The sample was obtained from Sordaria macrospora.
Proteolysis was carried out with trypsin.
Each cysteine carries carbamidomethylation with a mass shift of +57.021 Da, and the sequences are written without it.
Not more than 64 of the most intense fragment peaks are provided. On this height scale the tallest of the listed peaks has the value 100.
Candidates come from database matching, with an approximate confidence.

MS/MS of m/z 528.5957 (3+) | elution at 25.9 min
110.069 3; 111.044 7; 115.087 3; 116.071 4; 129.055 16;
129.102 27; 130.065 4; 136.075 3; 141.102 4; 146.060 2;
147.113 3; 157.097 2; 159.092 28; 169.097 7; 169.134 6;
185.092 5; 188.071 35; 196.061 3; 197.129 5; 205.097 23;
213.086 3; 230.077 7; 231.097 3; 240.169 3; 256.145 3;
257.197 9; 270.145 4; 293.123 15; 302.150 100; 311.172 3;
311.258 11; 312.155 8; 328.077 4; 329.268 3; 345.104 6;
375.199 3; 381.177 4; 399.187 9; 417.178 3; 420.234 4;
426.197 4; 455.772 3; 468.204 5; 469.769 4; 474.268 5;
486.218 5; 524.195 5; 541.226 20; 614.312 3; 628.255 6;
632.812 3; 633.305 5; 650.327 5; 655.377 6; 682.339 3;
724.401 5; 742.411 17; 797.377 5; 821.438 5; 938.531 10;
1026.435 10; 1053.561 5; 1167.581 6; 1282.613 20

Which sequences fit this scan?
KKPATESPVDNDPW
Confidence in the match: 0.99

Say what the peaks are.
ion	m/z
y1	205.10
y2	302.15
y3	417.18
b2	257.20
b2²⁺	129.10
b6	655.38
b7	742.41
b8²⁺	420.23
b9	938.53
b9²⁺	469.77
b10	1053.56
b12	1282.61
b2-NH3	240.17
b7-H2O	724.40
b12-H2O²⁺	632.81
b12-NH3²⁺	633.31
internal PA-CO	141.10
internal SP-CO	157.10
internal PA	169.10
internal PV-CO	169.13
internal SP	185.09
internal PV	197.13
internal DP	213.09
internal DN	230.08
internal TE	231.10
internal PAT	270.15
internal PVD	312.16
internal DND	345.10
internal PATE	399.19
internal PVDN	426.20
internal PATES	486.22
internal PVDND	541.23
immonium W	159.09

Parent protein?
Glycoside hydrolase family 125 protein (SMACR_04773, A0A8S9A6F4), residues 130 to 143.

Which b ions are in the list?
b2, b6, b7, b8, b9, b10 and b12.

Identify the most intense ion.
m/z 302.150 is y2: the last 2 residues (PW), charge 1+.